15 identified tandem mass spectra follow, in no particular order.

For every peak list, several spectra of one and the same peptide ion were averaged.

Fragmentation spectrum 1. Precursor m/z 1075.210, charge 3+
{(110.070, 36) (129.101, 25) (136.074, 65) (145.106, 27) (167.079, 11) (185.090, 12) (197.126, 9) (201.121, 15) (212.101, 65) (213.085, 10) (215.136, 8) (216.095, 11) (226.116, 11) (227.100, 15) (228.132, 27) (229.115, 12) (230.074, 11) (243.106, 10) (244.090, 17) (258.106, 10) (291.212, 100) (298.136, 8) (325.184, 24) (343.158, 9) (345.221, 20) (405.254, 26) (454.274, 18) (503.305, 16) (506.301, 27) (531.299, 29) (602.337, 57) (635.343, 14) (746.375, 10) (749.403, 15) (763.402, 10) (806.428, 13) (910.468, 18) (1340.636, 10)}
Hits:
1. [iTRAQ4plex]-SLWAFGPENNSPNILVDDSLFQETNK[iTRAQ4plex], probability 0.90
Theoretical neutral mass: 3222.6077 Da
Residues whose order the peaks leave open: S1-L2, P7-V16, D17-L20
Annotation: 145.106 whole tag, 167.079 internal SP-H2O, 185.090 internal SP, 201.121 internal SL, 212.101 internal PN, 216.095 internal TN, 227.100 internal PE, 228.132 internal NI, 244.090 internal EN, 258.106 internal QE, 291.212 y1+, 325.184 internal PNI, 345.221 b2+, 405.254 y2+, 503.305 a3+, 506.301 y3+, 531.299 b3+, 602.337 b4+, 635.343 y4+, 746.375 y5-NH3+, 749.403 b5+, 763.402 y5+, 806.428 b6+, 910.468 y6+, 1340.636 y10+

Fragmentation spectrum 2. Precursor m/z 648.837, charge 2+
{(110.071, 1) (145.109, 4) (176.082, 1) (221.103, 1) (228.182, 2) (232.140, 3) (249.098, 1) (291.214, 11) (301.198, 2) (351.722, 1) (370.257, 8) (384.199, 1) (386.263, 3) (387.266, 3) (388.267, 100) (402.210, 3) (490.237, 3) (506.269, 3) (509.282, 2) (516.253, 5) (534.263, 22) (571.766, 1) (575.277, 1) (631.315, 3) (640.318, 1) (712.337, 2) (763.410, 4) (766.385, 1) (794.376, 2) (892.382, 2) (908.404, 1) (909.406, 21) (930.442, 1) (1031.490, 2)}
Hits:
1. [iTRAQ4plex]-SSTNPYDPK[iTRAQ4plex], probability 0.99
Theoretical neutral mass: 1295.6601 Da
Residues whose order the peaks leave open: S2-N4
Annotation: 145.109 whole tag, 232.140 b1+, 291.214 y1+, 370.257 y2-H2O+, 388.267 y2+, 402.210 b3-H2O+, 506.269 a4+, 516.253 b4-H2O+, 534.263 b4+, 631.315 b5+, 640.318 parent-NH3++, 763.410 y5+, 766.385 a6+, 794.376 b6+, 892.382 b7-NH3+, 909.406 b7+

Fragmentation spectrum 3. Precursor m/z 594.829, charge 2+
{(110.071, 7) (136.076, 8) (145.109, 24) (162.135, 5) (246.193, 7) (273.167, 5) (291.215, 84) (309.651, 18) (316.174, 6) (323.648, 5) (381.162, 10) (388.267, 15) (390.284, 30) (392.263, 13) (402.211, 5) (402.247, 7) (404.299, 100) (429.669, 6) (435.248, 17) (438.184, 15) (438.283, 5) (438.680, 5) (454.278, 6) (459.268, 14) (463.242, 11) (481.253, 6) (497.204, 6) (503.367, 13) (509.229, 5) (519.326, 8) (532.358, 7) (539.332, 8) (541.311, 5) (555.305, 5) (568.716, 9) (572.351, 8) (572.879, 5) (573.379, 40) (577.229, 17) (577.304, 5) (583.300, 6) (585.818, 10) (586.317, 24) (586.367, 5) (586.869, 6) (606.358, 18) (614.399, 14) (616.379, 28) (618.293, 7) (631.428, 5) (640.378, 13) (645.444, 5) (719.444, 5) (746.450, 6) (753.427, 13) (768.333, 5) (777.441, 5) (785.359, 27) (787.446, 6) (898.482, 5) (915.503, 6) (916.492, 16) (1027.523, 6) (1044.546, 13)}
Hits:
1. [iTRAQ4plex]-QYFSDIK[iTRAQ4plex], probability 0.99
Theoretical neutral mass: 1187.6430 Da
Residues whose order the peaks leave open: none
Annotation: 136.076 imm Y, 145.109 whole tag, 273.167 b1+, 291.215 y1+, 404.299 y2+, 519.326 y3+, 555.305 a3+, 583.300 b3+, 585.818 parent-H2O++, 586.317 parent-NH3++, 606.358 y4+, 753.427 y5+, 768.333 b5-NH3+, 785.359 b5+, 898.482 y6-H2O+, 916.492 y6+

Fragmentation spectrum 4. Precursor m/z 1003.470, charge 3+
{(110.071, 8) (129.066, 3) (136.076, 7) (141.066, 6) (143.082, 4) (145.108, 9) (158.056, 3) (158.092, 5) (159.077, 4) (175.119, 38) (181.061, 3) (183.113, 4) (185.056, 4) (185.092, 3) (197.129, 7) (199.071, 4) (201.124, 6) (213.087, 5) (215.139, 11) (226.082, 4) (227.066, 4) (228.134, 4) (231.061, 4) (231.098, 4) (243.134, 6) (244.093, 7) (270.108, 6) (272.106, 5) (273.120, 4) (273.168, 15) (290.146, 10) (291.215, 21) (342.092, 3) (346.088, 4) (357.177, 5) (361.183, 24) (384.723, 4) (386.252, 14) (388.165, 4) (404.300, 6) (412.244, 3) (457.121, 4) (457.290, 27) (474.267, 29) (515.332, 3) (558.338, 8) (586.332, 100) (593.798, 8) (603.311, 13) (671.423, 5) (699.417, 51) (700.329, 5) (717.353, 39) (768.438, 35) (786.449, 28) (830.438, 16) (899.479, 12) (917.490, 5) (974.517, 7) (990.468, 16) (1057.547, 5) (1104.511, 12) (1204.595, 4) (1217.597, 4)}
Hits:
1. [iTRAQ4plex]-QLAEISMGTEIEDDDLNC[Carbamidomethyl]INELADR, probability 0.99
Theoretical neutral mass: 3007.3872 Da
Residues whose order the peaks leave open: T9-E10, I11-D15
Annotation: 141.066 internal GT-H2O, 145.108 whole tag, 158.092 y1-NH3+, 159.077 internal GT, 175.119 y1+, 183.113 internal IS-H2O, 201.124 internal IS, 213.087 internal TE-H2O, 215.139 internal EI-CO, 226.082 internal NE-H2O, 228.134 internal LN, 231.061 internal DD, 231.098 internal TE, 243.134 internal EI, 244.093 internal NE, 273.120 y2-NH3+, 273.168 b1+, 290.146 y2+, 346.088 internal DDD, 357.177 internal INE, 361.183 y3+, 386.252 b2+, 388.165 internal LNC[Carbamidomethyl], 457.290 b3+, 474.267 y4+, 558.338 a4+, 586.332 b4+, 603.311 y5+, 671.423 a5+, 699.417 b5+, 700.329 y6-NH3+, 717.353 y6+, 768.438 b6-H2O+, 786.449 b6+, 830.438 y7+, 899.479 b7-H2O+, 917.490 b7+, 974.517 b8+, 990.468 y8+, 1057.547 b9-H2O+, 1104.511 y9+, 1204.595 b10+, 1217.597 y10+

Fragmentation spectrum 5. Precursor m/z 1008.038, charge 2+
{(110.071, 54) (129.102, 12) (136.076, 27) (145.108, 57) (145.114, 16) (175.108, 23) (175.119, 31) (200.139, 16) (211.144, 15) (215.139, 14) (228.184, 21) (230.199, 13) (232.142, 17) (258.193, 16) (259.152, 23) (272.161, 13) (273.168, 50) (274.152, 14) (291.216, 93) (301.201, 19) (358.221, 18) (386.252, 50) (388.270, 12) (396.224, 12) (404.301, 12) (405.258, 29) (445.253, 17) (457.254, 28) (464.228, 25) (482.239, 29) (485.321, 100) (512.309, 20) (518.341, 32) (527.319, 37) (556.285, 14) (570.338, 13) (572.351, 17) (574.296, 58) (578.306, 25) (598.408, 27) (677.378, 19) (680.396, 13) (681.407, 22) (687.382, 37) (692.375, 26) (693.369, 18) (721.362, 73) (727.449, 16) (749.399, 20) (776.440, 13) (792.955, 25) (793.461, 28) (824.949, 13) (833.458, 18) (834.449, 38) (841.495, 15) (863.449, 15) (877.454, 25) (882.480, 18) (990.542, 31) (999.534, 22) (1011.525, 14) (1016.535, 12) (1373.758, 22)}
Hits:
1. [iTRAQ4plex]-QIVLENYENSYLNK[iTRAQ4plex], probability 0.99
Theoretical neutral mass: 2014.0615 Da
Residues whose order the peaks leave open: N9-S10
Annotation: 136.076 imm Y, 145.108 whole tag, 273.168 b1+, 291.216 y1+, 386.252 b2+, 405.258 y2+, 485.321 b3+, 518.341 y3+, 598.408 b4+, 681.407 y4+, 727.449 b5+, 841.495 b6+, 863.449 y13-NH3++, 882.480 y6+, 999.534 parent-NH3++, 1011.525 y7+

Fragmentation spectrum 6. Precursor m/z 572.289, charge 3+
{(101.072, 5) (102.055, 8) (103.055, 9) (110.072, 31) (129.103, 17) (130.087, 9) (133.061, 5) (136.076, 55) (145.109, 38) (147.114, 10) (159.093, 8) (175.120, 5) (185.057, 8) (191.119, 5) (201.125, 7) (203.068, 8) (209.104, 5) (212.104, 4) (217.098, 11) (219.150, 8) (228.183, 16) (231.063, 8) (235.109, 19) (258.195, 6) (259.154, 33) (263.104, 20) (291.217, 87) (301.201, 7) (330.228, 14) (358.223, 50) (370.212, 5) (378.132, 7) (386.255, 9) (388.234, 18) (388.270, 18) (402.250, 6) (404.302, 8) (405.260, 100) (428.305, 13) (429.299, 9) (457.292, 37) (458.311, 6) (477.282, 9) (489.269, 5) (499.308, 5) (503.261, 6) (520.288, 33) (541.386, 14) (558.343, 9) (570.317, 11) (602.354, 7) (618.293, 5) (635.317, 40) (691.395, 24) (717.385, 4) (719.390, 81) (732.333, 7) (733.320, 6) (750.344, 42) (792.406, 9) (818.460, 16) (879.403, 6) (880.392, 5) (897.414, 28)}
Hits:
1. [iTRAQ4plex]-NVVDFVFDDDNK[iTRAQ4plex], probability 0.99
Theoretical neutral mass: 1713.8454 Da
Residues whose order the peaks leave open: D4-F5
Annotation: 145.109 whole tag, 203.068 internal DD-CO, 231.063 internal DD, 235.109 internal DF-CO, 259.154 b1+, 263.104 internal DF, 291.217 y1+, 330.228 a2+, 358.223 b2+, 378.132 internal FDD, 388.234 y2-NH3+, 405.260 y2+, 429.299 a3+, 457.292 b3+, 503.261 y3-NH3+, 520.288 y3+, 618.293 y4-NH3+, 635.317 y4+, 691.395 a5+, 719.390 b5+, 732.333 y5-H2O+, 733.320 y5-NH3+, 750.344 y5+, 818.460 b6+, 879.403 y6-H2O+, 880.392 y6-NH3+, 897.414 y6+

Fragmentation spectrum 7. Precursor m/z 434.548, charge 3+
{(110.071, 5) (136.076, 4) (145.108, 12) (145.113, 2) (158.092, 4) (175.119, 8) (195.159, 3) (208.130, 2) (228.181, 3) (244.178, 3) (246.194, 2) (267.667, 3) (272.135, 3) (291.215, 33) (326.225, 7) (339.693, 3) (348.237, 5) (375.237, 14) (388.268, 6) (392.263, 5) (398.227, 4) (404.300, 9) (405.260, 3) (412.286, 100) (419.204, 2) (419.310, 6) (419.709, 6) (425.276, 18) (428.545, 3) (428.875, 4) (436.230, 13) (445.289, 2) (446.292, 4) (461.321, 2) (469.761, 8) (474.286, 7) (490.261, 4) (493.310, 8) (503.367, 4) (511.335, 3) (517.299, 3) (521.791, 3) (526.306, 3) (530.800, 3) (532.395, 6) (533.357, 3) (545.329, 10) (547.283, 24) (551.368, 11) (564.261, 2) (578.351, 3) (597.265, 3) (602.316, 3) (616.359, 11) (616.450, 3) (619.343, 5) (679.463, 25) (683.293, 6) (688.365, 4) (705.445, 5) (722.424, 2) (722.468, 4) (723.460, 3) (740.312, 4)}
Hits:
1. [iTRAQ4plex]-RNFGSC[Carbamidomethyl]FNR, probability 0.90
Theoretical neutral mass: 1300.6217 Da
Residues whose order the peaks leave open: R1-N2, S5-C6, F7-N8
Annotation: 145.108 whole tag, 158.092 y1-NH3+, 175.119 y1+, 208.130 b2++, 272.135 y2-NH3+, 398.227 b2-NH3+, 419.204 y3-NH3+, 428.545 parent-H2O+++, 428.875 parent-NH3+++, 436.230 y3+, 564.261 b8++, 602.316 b4-NH3+, 619.343 b4+, 683.293 y5+, 688.365 b5-H2O+, 740.312 y6+

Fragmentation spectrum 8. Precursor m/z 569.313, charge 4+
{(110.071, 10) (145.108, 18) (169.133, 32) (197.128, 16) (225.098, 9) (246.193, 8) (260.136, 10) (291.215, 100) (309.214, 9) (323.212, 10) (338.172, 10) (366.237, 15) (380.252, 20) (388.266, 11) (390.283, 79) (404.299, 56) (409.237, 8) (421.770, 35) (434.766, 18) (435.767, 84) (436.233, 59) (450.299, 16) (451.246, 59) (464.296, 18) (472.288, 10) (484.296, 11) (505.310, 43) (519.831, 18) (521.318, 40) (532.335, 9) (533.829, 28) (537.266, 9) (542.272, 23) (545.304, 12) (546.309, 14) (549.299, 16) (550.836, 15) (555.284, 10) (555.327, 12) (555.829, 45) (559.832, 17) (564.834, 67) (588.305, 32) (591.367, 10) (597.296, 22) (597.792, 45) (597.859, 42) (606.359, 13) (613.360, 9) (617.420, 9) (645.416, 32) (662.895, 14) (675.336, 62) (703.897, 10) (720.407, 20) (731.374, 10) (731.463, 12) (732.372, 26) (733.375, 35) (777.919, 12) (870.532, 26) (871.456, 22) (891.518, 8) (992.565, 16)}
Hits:
1. [iTRAQ4plex]-SLNK[iTRAQ4plex]PVNSPVDDNTDVK[iTRAQ4plex], probability 0.99
Theoretical neutral mass: 2273.2229 Da
Residues whose order the peaks leave open: S1-K4, P5-V6
Annotation: 145.108 whole tag, 291.215 y1+, 366.237 b4++, 390.283 y2+, 464.296 b6++, 484.296 internal NK[iTRAQ4plex]P, 505.310 y3+, 521.318 b7++, 555.829 b8-H2O++, 564.834 b8++, 606.359 y4+, 613.360 b9++, 662.895 b10++, 720.407 y5+, 731.463 b4+, 777.919 b12++

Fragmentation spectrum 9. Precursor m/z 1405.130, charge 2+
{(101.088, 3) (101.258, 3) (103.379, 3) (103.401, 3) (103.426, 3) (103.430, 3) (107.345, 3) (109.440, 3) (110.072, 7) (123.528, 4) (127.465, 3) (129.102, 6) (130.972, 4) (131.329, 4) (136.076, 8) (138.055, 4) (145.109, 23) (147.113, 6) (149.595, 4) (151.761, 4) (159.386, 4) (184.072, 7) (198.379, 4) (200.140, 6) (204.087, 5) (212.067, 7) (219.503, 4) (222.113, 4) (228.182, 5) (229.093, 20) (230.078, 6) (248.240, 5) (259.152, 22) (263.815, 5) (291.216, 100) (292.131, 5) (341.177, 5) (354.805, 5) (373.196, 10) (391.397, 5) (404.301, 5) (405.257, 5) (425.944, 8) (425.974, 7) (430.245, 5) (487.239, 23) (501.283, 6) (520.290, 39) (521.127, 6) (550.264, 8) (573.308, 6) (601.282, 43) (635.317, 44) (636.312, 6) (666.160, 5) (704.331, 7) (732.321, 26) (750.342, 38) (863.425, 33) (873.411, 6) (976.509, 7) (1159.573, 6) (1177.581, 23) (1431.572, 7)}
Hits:
1. [iTRAQ4plex]-NNNNMENNNDSNISNIIDDNDK[iTRAQ4plex], probability 0.99
Theoretical neutral mass: 2808.2460 Da
Residues whose order the peaks leave open: E6-I13, S14-N15, N20-D21
Annotation: 145.109 whole tag, 229.093 internal NN, 230.078 internal ND, 259.152 b1+, 291.216 y1+, 373.196 b2+, 487.239 b3+, 520.290 y3+, 601.282 b4+, 635.317 y4+, 636.312 y4+ iso1, 704.331 a5+, 732.321 b5+, 750.342 y5+, 863.425 y6+, 976.509 y7+, 1159.573 y9-H2O+, 1177.581 y9+

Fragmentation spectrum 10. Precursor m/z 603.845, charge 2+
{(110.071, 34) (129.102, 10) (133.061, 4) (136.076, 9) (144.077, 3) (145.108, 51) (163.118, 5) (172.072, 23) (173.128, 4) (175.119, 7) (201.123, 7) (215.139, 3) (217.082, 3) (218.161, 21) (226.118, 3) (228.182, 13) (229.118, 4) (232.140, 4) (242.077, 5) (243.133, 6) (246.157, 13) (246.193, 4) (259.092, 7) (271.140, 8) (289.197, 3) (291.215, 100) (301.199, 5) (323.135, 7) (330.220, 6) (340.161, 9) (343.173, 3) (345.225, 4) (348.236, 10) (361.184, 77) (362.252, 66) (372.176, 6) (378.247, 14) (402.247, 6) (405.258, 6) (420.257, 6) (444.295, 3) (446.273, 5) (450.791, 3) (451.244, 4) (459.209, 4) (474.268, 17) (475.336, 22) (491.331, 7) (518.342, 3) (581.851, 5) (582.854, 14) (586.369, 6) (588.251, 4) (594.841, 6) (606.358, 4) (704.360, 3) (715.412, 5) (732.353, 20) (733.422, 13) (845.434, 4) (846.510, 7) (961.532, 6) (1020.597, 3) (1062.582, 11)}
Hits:
1. [iTRAQ4plex]-TDIEEIAK[iTRAQ4plex], probability 0.99
Theoretical neutral mass: 1205.6747 Da
Taxon: Plasmodium falciparum
Residues whose order the peaks leave open: none
Annotation: 145.108 whole tag, 201.123 internal DI-CO, 215.139 internal IE-CO, 218.161 a1+, 229.118 internal DI, 243.133 internal IE, 246.157 b1+, 259.092 internal EE, 291.215 y1+, 343.173 b2-H2O+, 345.225 y2-NH3+, 361.184 b2+, 362.252 y2+, 372.176 internal IEE, 446.273 a3+, 474.268 b3+, 475.336 y3+, 586.369 y4-H2O+, 594.841 parent-H2O++, 704.360 a5+, 715.412 y5-H2O+, 732.353 b5+, 733.422 y5+, 845.434 b6+, 846.510 y6+, 961.532 y7+

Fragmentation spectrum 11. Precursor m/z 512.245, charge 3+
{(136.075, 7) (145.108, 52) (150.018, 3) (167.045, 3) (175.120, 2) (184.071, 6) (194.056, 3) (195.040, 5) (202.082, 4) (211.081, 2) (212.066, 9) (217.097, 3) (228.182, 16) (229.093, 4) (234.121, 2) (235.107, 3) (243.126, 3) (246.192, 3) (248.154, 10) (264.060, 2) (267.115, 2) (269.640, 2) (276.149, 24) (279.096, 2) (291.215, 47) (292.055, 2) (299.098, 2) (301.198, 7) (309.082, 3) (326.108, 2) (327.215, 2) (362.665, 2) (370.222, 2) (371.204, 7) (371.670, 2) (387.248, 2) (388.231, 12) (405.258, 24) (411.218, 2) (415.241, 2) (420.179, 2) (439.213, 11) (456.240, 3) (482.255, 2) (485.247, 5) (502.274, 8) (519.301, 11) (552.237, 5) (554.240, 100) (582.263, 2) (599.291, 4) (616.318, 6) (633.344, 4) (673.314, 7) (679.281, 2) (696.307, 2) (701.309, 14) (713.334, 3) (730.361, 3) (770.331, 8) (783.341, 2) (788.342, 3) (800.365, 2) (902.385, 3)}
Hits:
1. [iTRAQ4plex]-MYDFSNNNNK[iTRAQ4plex], probability 0.99
Theoretical neutral mass: 1533.7126 Da
Taxon: Plasmodium falciparum
Residues whose order the peaks leave open: none
Annotation: 136.075 imm Y, 145.108 whole tag, 184.071 internal SN-H2O, 202.082 internal SN, 217.097 internal FS-H2O, 229.093 internal NN, 235.107 internal FS, 248.154 a1+, 276.149 b1+, 279.096 internal YD, 291.215 y1+, 387.248 y2-H2O+, 388.231 y2-NH3+, 405.258 y2+, 411.218 a2+, 439.213 b2+, 502.274 y3-NH3+, 519.301 y3+, 554.240 b3+, 616.318 y4-NH3+, 633.344 y4+, 673.314 a4+, 701.309 b4+, 730.361 y5-NH3+, 770.331 b5-H2O+, 788.342 b5+, 902.385 b6+

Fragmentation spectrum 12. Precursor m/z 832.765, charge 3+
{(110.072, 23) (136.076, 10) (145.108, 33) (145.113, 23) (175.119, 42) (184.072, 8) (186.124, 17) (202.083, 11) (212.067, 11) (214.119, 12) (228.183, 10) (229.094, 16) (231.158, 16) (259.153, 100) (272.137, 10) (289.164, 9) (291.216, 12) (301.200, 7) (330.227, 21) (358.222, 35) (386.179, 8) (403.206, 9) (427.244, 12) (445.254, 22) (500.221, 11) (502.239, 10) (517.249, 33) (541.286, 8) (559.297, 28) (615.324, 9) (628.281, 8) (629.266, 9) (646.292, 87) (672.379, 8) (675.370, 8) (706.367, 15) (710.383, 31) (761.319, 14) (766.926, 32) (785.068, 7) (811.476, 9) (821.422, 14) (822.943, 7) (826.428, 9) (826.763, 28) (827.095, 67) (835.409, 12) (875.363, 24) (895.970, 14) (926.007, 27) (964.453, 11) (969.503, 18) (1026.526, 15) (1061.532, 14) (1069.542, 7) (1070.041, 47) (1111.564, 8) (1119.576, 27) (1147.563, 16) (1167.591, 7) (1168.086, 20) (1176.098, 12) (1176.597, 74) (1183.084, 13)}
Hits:
1. [iTRAQ4plex]-NVSNFEEIK[iTRAQ4plex]K[iTRAQ4plex]NDENNNR, probability 0.99
Theoretical neutral mass: 2495.2730 Da
Residues whose order the peaks leave open: none
Annotation: 145.108 whole tag, 175.119 y1+, 184.072 internal SN-H2O, 202.083 internal SN, 229.094 internal NN, 231.158 a1+, 259.153 b1+, 272.137 y2-NH3+, 289.164 y2+, 330.227 a2+, 358.222 b2+, 386.179 y3-NH3+, 403.206 y3+, 427.244 b3-H2O+, 445.254 b3+, 500.221 y4-NH3+, 517.249 y4+, 541.286 b4-H2O+, 559.297 b4+, 628.281 y5-H2O+, 629.266 y5-NH3+, 646.292 y5+, 675.370 b9++, 706.367 b5+, 710.383 y9++, 761.319 y6+, 766.926 y10++, 811.476 b10++, 826.763 parent-H2O+++, 827.095 parent-NH3+++, 835.409 b6+, 875.363 y7+, 895.970 y12++, 926.007 b12++, 964.453 b7+, 969.503 y13++, 1026.526 y14++, 1061.532 y15-NH3++, 1070.041 y15++, 1119.576 y16++, 1147.563 y8+

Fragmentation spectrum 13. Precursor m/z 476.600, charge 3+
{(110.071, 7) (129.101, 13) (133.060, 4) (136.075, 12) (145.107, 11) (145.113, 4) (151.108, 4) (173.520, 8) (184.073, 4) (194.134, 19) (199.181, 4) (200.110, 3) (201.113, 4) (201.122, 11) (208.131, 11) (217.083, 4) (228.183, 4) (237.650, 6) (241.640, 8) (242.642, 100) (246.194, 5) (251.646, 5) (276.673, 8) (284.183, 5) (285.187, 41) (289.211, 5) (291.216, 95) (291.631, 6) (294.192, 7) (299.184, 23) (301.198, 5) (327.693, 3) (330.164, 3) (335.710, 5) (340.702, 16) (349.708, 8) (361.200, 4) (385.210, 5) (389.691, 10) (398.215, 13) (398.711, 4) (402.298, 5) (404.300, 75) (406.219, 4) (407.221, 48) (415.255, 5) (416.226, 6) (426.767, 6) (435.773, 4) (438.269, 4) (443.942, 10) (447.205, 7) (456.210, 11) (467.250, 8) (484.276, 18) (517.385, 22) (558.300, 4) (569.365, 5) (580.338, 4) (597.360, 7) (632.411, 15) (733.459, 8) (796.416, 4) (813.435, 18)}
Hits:
1. [iTRAQ4plex]-RNS[Phospho]ITDIIK[iTRAQ4plex], probability 0.99
Theoretical neutral mass: 1426.7789 Da
Residues whose order the peaks leave open: none
Annotation: 145.107 whole tag, 151.108 b1++, 208.131 b2++, 217.083 internal TD, 242.642 b3-H3PO4++, 291.216 y1+, 291.631 b3++, 299.184 b4-H3PO4++, 330.164 internal ITD, 349.708 b5-H3PO4++, 389.691 b5-H2O++, 404.300 y2+, 407.221 b6-H3PO4++, 415.255 b2+, 443.942 parent-H3PO4+++, 447.205 b6-H2O++, 456.210 b6++, 484.276 b3-H3PO4+, 517.385 y3+, 597.360 b4-H3PO4+, 632.411 y4+, 733.459 y5+, 813.435 b6-H3PO4+

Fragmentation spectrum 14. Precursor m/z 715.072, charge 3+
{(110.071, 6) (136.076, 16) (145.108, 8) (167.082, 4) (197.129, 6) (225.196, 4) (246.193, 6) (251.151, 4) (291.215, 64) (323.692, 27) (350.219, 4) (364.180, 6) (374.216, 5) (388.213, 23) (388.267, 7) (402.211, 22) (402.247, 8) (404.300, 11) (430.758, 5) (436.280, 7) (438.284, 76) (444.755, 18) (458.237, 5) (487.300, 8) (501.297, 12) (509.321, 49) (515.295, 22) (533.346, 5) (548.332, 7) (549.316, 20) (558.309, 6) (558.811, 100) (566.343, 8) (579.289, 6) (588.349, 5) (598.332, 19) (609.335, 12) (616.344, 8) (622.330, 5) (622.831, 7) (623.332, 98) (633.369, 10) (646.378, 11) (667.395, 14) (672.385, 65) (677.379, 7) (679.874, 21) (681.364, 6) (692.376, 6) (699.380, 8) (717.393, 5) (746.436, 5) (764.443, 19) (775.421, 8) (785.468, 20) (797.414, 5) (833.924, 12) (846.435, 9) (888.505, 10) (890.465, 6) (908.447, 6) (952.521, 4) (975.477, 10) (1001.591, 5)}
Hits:
1. [iTRAQ4plex]-NK[iTRAQ4plex]DEIIDELLYAFK[iTRAQ4plex], probability 0.99
Theoretical neutral mass: 2142.1938 Da
Residues whose order the peaks leave open: N1-D3
Annotation: 136.076 imm Y, 145.108 whole tag, 291.215 y1+, 323.692 b3++, 388.213 b4++, 438.284 y2+, 444.755 b5++, 501.297 b6++, 509.321 y3+, 558.811 b7++, 623.332 b8++, 646.378 b3+, 672.385 y4+, 679.874 b9++, 775.421 b4+, 785.468 y5+, 888.505 b5+, 1001.591 b6+

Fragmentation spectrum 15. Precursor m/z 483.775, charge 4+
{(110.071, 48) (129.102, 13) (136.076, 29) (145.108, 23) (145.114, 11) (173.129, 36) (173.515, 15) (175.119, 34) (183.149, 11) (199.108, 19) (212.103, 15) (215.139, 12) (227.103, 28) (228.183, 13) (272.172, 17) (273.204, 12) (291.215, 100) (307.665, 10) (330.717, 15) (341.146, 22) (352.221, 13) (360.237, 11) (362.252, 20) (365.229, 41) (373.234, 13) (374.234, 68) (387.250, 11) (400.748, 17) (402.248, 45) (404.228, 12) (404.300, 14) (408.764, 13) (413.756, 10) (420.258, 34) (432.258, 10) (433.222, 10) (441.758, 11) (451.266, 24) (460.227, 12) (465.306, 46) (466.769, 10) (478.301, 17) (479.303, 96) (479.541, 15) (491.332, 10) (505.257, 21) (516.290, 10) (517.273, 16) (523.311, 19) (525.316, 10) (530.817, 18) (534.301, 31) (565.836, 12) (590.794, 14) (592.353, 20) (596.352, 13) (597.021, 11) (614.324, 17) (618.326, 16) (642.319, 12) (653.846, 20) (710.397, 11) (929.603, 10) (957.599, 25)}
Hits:
1. [iTRAQ4plex]-QK[iTRAQ4plex]TTPLPENTNEK[iTRAQ4plex], probability 0.99
Theoretical neutral mass: 1931.0689 Da
Residues whose order the peaks leave open: Q1-T4, P5-L6, P7-E8, N9-T10
Annotation: 145.108 whole tag, 273.204 y1-H2O+, 291.215 y1+, 341.146 internal PEN, 365.229 b4-H2O++, 374.234 b4++, 402.248 y2-H2O+, 413.756 b5-H2O++, 420.258 y2+, 479.303 b6++, 516.290 y3-H2O+, 517.273 y3-NH3+, 534.301 y3+, 592.353 b8++, 618.326 y4-NH3+, 929.603 a6+, 957.599 b6+

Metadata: The sample was taken from Plasmodium falciparum. Fragmentation used: HCD.